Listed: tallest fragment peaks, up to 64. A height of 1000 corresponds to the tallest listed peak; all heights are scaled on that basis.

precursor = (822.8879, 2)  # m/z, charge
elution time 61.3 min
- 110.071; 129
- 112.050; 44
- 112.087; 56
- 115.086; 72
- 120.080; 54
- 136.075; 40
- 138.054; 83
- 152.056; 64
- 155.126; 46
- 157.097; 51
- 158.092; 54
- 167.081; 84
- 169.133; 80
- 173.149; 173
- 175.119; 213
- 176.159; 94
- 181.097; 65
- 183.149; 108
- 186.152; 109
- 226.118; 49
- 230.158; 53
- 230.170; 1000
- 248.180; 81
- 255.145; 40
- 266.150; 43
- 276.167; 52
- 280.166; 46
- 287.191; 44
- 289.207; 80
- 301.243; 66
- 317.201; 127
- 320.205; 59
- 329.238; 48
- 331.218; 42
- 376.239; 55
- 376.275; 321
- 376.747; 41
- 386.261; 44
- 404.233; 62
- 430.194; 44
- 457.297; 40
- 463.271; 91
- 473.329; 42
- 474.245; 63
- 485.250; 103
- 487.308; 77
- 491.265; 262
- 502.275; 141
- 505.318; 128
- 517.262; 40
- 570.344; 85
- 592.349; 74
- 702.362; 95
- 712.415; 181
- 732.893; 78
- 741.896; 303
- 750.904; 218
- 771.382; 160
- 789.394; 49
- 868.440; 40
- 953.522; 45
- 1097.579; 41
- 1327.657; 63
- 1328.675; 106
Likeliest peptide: [TMT6plex]-SSSPNS[Phospho]PLPM[Oxidation]FR
ID confidence: confident
Competing matches: none
Modifications: a TMT 6/10/11-plex tag on the N-terminus, phosphorylation on S6 and oxidation on M10
Chemical formula: C65[13C]4H111N17[15N]O24PS
Mass error: +1.9 ppm
Measured neutral mass: 1643.761 Da
Stretches of unproven order: P4-N5, S6-F11
Peak identities: imm. R-NH3 (112.087); imm. F (120.080); y1-NH3 (158.092); y1 (175.119); whole tag (230.170); a1 (289.207); b1 (317.201); a2 (376.239); b2 (404.233); a3 (463.271); b3 (491.265); y4-CH4SO (502.275); b5 (702.362); y6-CH4SO (712.415); b6-H3PO4 (771.382); b7-H3PO4 (868.440)

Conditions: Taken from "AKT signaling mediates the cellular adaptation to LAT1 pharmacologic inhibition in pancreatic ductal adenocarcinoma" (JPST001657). Sampled organism(s): Homo sapiens. Digestion protease: trypsin. The data come from Q Exactive.